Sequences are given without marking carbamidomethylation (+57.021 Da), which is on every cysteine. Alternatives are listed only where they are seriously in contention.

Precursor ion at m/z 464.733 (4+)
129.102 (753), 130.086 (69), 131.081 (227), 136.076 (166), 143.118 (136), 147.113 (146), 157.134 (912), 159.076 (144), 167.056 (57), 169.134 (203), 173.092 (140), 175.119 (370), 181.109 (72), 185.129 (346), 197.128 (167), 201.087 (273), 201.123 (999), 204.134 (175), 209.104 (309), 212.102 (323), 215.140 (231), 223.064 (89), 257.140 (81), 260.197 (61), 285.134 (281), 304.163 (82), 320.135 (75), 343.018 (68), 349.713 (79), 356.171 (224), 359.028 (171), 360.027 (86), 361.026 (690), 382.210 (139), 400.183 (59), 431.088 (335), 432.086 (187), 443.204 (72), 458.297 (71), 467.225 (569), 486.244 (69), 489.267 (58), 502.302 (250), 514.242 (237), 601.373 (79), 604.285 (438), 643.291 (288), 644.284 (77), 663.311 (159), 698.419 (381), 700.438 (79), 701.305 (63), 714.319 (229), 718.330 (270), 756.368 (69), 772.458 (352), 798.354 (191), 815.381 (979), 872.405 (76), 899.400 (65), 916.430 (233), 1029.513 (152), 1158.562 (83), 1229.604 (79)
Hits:
  LASAFHAEITPHNYER - fairly high
  LASAFHAEITPNHYER - very low
Chemical formula: C83H122N24O25
Calculated monoisotopic mass: 1854.9013 Da
Bonds covered: 10 of 15
Protein: Methionine--tRNA ligase (metG, A0ABD7CCK1)
Position in protein: 472-487
Species: Helicobacter pylori
Observed mass: 1854.903 Da
Peak labels (best match):
  136.076 Imm-Y
  157.134 a2
  175.119 y1
  185.129 b2
  304.163 y2
  356.171 int AFH
  443.204 int SAFH
  467.225 y3
  701.305 y5-NH3
  718.330 y5
  798.354 y6-NH3
  815.381 y6
  899.400 y7-NH3
  916.430 y7
  1029.513 y8
  1158.562 y9
  1229.604 y10

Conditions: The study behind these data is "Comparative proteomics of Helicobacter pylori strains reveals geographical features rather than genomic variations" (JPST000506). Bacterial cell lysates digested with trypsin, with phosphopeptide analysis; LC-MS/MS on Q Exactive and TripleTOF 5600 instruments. Sample conditions: organism: Helicobacter pylori. The digestion used trypsin.